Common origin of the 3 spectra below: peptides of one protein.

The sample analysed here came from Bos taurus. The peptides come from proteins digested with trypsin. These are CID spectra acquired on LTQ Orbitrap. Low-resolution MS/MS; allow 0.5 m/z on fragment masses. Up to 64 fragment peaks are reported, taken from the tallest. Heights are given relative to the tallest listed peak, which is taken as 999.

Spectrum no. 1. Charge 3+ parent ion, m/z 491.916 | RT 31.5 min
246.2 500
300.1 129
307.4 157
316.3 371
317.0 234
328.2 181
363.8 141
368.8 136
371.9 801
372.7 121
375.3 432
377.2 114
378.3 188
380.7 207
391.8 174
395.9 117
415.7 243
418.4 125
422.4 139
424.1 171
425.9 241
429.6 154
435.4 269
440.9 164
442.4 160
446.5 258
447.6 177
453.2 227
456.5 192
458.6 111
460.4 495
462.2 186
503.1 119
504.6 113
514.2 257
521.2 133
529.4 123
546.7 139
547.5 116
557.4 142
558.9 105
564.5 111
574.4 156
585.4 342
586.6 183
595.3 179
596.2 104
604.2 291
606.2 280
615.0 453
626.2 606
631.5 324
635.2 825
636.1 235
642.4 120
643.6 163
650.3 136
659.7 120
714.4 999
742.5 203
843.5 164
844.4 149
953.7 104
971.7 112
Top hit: REEVAEEGAKEAR (prob. 0.99)
Identified fragments: 246.2 (y2), 316.3 (y6++), 375.3 (y3), 380.7 (y7++), 422.4 (b7++), 514.2 (b4), 574.4 (y5), 585.4 (b5), 615.0 (b11++), 631.5 (y6), 650.3 (b12++ or y12-H2O++), 659.7 (y12++), 714.4 (b6), 843.5 (b7)

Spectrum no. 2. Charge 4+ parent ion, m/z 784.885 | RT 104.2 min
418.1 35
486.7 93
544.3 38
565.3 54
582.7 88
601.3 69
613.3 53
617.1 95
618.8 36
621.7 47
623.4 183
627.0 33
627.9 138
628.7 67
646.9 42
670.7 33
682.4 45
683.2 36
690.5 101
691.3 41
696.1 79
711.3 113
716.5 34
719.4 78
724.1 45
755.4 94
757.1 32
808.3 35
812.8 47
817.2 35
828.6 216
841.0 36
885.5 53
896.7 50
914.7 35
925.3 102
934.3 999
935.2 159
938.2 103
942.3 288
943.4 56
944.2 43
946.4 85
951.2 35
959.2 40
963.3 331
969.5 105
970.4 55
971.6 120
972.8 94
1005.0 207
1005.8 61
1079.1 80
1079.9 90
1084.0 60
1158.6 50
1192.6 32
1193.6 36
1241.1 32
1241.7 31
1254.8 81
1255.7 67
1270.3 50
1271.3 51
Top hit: LHGQYGPPMFAAPGHALHPGEPALGEAEER (prob. 0.99)
Identified fragments: 486.7 (y9++), 623.4 (y18+++), 627.9 (y12++), 690.5 (y6), 691.3 (y6 13C), 755.4 (b22+++), 817.2 (b16++), 885.5 (y17++), 925.3 (y18-H2O++), 934.3 (y18++), 942.3 (b18++), 963.3 (y28+++), 969.5 (y19++), 971.6 (y9), 972.8 (y9 13C), 1005.0 (y20++), 1192.6 (y23++), 1254.8 (y12), 1255.7 (y12 13C)

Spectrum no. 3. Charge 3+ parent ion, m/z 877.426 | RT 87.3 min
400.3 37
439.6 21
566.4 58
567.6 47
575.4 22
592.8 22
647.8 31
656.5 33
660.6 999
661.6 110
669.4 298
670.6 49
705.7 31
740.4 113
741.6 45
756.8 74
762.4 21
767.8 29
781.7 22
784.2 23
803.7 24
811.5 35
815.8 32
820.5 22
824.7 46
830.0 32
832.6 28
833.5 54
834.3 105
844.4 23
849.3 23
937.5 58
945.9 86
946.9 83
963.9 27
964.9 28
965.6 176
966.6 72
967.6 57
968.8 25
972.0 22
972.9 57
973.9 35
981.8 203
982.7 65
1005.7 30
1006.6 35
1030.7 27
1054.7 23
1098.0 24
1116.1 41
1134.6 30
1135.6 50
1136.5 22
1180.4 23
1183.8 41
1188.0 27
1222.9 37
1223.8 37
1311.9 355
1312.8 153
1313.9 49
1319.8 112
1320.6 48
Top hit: SPRPDTLLSSEQPPC[Carbamidomethyl]PGAAPGDQPR (prob. 0.99)
Identified fragments: 400.3 (y3), 656.5 (b12++), 660.6 (y13++), 669.4 (y6), 740.4 (y7), 811.5 (y8), 832.6 (y16++), 833.5 (b15++), 945.9 (b18++), 965.6 (y10), 966.6 (y10 13C), 981.8 (b19++), 1054.7 (b10), 1116.1 (b22++), 1180.4 (b23++), 1183.8 (b11), 1223.8 (y23++), 1311.9 (b12), 1312.8 (b12 13C), 1319.8 (y13), 1320.6 (y13 13C)

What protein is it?
Microtubule associated protein 1A (MAP1A, A0A3Q1M9Z4).